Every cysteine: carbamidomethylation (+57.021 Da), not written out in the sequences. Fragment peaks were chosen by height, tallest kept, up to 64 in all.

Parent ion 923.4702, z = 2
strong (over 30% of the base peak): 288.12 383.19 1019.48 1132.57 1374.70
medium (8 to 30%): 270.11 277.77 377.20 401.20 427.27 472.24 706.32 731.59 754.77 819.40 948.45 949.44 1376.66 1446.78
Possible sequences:
  [Acetyl]-SGTLAK[GG]IAEIEAEMAR (very high, 99%)
Modified residues: acetylation on the N-terminus and a diglycine remnant of ubiquitin on K6 | Monoisotopic mass: 1844.9302 Da | Precursor error: -2.4 ppm | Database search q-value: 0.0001 | Protein match: Developmentally-regulated GTP-binding protein 1 (Drg1, P32233)
Fragment annotation: 377.20 is y3; 706.32 is y6; 819.40 is y7; 948.45 is y8; 1019.48 is y9; 1132.57 is y10; 1374.70 is y11; 288.12 is b3; 401.20 is b4; 472.24 is b5; 270.11 is b3-H2O; 383.19 is b4-H2O; 427.27 is internal-LAK[GG]

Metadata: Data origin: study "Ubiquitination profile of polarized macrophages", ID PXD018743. Source species: Mus musculus. Conditions of this sample: material: macrophages; treatment: interleukin-4; extract: K-ε-GG ubiquitin remnant peptide enrichment. Digestion protease: trypsin. Instrument = Q Exactive; fragmentation = HCD.